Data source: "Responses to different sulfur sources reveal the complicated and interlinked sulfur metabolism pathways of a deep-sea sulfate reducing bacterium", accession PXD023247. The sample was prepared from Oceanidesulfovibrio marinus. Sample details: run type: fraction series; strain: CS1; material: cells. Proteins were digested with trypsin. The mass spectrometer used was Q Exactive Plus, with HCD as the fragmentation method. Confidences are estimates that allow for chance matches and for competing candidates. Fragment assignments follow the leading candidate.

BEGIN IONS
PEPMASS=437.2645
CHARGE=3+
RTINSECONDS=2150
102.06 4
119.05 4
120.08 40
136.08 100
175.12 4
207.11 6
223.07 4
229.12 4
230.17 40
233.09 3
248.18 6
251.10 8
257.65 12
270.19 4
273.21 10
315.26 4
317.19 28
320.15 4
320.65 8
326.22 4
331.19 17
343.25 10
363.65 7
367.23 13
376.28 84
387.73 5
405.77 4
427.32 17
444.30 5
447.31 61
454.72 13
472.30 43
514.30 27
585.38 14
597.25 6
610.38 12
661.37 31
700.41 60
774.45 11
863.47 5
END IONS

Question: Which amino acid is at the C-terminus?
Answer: Lysine, written K.

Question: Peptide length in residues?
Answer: The peptide is 7 residues long.

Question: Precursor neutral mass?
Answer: A neutral mass of 1308.772 Da follows from (m/z − 1.00728) × 3.

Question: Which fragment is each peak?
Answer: y1 +K[TMT6plex] 376.28 | y2 +A 447.31 | y3 +Y 610.38 | b1 +[TMT6plex]-I 343.25 | b2 +E 472.30 | b3 +I 585.38 | b4 +D 700.41 | b5 +Y 863.47 | a1 315.26 | a2 444.30 | int ID 229.12 | imm. E 102.06 | imm. Y 136.08 | intact tag 230.17

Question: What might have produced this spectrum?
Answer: [TMT6plex]-IEIDYAK[TMT6plex]
Est. probability: 99%
Also possible: none